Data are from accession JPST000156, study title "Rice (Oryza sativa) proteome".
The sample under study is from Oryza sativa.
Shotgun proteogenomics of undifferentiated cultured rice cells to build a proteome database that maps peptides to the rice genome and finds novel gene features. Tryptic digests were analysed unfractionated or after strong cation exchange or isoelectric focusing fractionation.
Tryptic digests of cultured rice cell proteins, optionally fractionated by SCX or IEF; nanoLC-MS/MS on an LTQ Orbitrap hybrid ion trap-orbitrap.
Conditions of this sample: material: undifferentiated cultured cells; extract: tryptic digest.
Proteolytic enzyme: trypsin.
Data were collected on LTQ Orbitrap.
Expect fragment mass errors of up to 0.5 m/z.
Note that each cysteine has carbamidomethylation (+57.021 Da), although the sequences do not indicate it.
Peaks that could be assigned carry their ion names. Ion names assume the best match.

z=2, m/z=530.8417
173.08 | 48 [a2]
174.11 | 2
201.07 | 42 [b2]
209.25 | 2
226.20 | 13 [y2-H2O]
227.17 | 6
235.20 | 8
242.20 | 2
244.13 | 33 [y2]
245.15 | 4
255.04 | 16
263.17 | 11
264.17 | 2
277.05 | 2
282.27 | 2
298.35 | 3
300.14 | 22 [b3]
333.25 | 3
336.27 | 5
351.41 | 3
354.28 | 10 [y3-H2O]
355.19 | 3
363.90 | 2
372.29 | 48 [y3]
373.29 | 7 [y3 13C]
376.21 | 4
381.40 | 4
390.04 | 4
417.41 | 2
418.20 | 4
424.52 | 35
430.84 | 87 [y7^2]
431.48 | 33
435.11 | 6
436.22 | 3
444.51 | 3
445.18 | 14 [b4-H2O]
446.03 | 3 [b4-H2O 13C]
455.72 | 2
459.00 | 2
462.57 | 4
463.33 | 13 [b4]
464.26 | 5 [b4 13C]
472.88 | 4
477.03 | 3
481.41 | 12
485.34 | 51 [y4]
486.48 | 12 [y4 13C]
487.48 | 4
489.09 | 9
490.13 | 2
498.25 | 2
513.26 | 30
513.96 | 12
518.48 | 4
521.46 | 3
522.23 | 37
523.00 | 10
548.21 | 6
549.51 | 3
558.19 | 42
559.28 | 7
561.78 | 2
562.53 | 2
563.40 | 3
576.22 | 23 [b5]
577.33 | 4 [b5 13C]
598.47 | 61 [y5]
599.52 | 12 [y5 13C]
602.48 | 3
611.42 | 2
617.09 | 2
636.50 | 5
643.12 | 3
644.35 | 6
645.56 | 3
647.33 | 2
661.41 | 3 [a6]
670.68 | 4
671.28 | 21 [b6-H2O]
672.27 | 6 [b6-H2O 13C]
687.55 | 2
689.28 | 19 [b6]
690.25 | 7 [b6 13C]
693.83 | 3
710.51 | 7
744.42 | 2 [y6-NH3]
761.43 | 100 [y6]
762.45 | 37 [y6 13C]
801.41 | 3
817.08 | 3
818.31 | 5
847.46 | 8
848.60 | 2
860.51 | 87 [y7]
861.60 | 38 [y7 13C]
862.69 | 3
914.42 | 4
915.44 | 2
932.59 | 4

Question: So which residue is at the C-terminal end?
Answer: That is lysine (K).

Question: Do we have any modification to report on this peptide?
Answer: No modifications to list.

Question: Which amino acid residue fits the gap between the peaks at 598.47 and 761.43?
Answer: Gap of 162.96 observed, consistent with residue mass 163.06 for tyrosine (Y).

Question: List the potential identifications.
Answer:
- SIVYLLKPK [99%]